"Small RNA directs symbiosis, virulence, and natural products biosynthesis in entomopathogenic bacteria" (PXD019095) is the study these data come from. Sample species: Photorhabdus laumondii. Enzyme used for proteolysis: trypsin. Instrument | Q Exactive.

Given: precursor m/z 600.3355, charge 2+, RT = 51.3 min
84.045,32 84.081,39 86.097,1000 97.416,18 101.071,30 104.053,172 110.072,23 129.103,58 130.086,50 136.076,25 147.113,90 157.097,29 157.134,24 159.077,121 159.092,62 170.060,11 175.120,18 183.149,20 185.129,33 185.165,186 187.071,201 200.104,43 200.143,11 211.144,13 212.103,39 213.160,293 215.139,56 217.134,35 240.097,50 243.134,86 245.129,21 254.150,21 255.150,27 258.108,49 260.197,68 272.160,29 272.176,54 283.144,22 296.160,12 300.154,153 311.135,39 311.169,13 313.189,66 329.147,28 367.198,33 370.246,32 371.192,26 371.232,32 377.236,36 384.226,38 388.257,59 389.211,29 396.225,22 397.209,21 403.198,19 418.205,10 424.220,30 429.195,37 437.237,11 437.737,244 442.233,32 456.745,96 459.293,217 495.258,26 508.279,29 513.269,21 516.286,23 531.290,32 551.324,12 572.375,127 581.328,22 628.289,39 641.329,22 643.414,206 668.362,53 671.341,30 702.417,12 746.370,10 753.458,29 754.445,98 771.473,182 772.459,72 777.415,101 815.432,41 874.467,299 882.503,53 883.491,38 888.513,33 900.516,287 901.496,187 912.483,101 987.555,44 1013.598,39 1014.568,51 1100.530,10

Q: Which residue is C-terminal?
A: Lysine [K].

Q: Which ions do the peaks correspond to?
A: 147.11 y1, 260.20 y2, 388.26 y3, 459.29 y4, 572.38 y5, 643.41 y6, 771.47 y7, 900.52 y8, 1013.60 y9, 187.07 b2, 300.15 b3, 429.20 b4, 628.29 b6, 129.10 y1-18, 130.09 y1-17, 370.25 y3-18, 371.23 y3-17, 754.45 y7-17, 882.50 y8-18, 883.49 y8-17, 159.08 a2, 272.16 a3, 157.13 int. AI-28, 185.13 int. AI, 200.10 int. QA, 215.14 int. IE-28, 240.10 int. EQ-18, 243.13 int. IE, 258.11 int. EQ, 311.14 int. EQA-18, 313.19 int. QAI, 329.15 int. EQA, 371.19 int. IEQ, 384.23 int. QAIA, 442.23 int. AIEQ, 84.05 Imm-E-18, 84.08 Imm-K-17, 86.10 Imm-L/I, 101.07 Imm-Q

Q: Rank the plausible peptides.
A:
1. DAIEQAIAQIK (almost certain, 99%)
Likely also present: VGMPFSALYSK/2 at m/z 600.31, with 157.10 b2, 397.21 y3, 581.33 y5, 668.36 y6, 815.43 y7, 912.48 y8, 1100.53 y10